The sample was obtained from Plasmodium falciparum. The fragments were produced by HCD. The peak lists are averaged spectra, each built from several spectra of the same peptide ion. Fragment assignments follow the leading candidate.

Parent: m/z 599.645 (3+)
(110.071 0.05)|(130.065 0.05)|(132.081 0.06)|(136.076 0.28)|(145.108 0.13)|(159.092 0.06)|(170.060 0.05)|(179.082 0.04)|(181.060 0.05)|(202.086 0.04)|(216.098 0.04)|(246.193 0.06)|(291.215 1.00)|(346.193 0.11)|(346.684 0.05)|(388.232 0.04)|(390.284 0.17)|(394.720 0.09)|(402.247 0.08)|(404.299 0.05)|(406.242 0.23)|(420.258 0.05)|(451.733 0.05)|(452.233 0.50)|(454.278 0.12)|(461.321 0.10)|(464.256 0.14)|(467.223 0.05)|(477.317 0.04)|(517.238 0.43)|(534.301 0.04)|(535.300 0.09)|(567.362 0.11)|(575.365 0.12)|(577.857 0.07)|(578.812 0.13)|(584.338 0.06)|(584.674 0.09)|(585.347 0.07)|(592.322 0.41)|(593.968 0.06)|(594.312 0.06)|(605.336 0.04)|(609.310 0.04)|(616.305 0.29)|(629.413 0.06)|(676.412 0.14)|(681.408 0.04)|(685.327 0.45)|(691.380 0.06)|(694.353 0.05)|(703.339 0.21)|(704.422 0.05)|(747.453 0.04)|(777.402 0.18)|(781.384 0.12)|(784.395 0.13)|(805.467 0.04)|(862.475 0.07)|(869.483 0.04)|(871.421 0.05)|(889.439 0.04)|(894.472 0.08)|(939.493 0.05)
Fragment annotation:
467.223	y3
694.353	y5
781.384	y6
894.472	y7
691.380	b3
346.193	b3(2+)
394.720	b4(2+)
452.233	b5(2+)
609.310	b8(2+)
593.968	parent-NH3(3+)
136.076	immonium Y
145.108	cleaved tag
594.312	parent-NH3(3+) isotope
Proposed sequence: (+144.10)-K(+144.10)C(+57.02)NPDISNLYER
Confidence: 0.99
Also possible: none
Mods: an iTRAQ 4-plex tag on the N-terminus, an iTRAQ 4-plex tag on K1 and carbamidomethylation on C2 | Chemical formula: C71[13C]6H125N21[15N]2O24S | Theoretical neutral mass: 1795.9131 Da | Order taken from the database: K1-N3, Y10-R12